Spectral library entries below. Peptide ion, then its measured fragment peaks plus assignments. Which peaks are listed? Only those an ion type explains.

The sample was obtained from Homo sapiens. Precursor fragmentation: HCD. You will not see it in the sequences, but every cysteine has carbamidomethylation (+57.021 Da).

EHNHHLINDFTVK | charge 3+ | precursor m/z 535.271
102.056	12	a1
110.072	100	H immonium
120.081	54	F immonium
129.103	68	y1-18
130.087	67	y1-17
147.113	80	y1
230.078	12	int(ND)
246.182	27	y2
249.099	34	b2-18
252.110	22	int(HN)
267.109	32	b2
319.134	34	b5-18^2
328.139	27	b5^2
347.230	19	y3
363.142	19	b3-18
375.676	26	b6-18^2
377.146	12	int(NDF)
381.153	13	b3
384.681	18	b6^2
389.169	11	int(HNH)
489.240	16	b8-18^2
494.298	27	y4
500.201	24	b4-18
518.212	20	b4
529.269	26	precursor-18^3
543.801	14	y9^2
546.753	89	b9-18^2
555.758	43	b9^2
637.259	46	b5-18
655.270	22	b5
670.810	15	b11-18^2
723.368	49	y6
750.342	17	b6-18
836.452	41	y7
949.537	18	y8
Chance of being right: 0.99

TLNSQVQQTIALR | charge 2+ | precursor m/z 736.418
158.094	3	y1-17
174.088	3	int(NS-28)
175.120	24	y1
184.073	3	int(NS-18)
187.145	68	a2
202.083	14	int(NS)
215.140	24	b2
216.099	8	int(SQ)
228.136	7	int(LN)
288.205	13	y2
312.130	8	int(NSQ-18)
315.167	4	int(LNS)
329.184	8	b3
330.142	18	int(NSQ)
342.215	3	y3-17
359.242	41	y3
398.205	5	b4-18
416.216	5	b4
429.211	5	int(NSQV)
472.326	18	y4
526.263	6	b5-18
527.253	4	b5-17
573.375	32	y5
625.336	5	b6-18
626.324	4	b6-17
643.345	3	b6
683.423	5	y6-18
684.412	6	y6-17
701.435	40	y6
811.487	12	y7-18
812.471	17	y7-17
829.494	100	y7
911.537	5	y8-17
928.563	80	y8
1039.603	7	y9-17
1056.625	23	y9
1125.641	3	y10-18
1126.641	3	y10-18 iso1
1143.654	34	y10
1240.679	9	y11-17
1257.701	22	y11
Chance of being right: 0.99